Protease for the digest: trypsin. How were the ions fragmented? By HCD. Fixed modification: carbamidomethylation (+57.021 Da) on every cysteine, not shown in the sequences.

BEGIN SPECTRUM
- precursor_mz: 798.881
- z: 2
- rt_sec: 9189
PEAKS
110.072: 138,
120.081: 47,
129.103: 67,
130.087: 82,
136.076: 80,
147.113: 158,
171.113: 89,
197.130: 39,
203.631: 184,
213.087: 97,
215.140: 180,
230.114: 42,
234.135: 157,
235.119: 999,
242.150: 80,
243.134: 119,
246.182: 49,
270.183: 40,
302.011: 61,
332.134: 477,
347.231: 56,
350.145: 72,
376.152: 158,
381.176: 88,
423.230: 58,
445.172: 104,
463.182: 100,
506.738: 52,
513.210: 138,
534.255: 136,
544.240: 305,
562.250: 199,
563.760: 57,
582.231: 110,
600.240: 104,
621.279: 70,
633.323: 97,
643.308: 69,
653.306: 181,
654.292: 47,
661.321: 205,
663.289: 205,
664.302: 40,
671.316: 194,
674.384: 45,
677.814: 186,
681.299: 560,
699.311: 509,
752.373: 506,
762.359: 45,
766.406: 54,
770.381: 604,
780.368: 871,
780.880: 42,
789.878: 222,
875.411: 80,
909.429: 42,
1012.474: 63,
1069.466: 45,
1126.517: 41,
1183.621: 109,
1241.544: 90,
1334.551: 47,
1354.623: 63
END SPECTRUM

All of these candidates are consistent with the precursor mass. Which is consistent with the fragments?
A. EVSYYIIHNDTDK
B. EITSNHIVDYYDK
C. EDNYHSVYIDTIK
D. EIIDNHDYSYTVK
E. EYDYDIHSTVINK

Answer D: EIIDNHDYSYTVK. Count the b and y ions that match: 1 for A, 4 for B, 1 for C, 14 for D and 1 for E.

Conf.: 99%
Assigned peaks: 147.113: y1, 246.182: y2, 347.231: y3, 875.411: y7, 1012.474: y8, 506.738: y8^2, 1126.517: y9, 563.760: y9^2, 1241.544: y10, 621.279: y10^2, 1354.623: y11, 677.814: y11^2, 243.134: b2, 544.240: b9^2, 129.103: y1-18, 130.087: y1-17, 1069.466: b9-18, 1334.551: b11-17, 215.140: a2, 789.878: precursor-18^2, 110.072: imm. H, 136.076: imm. Y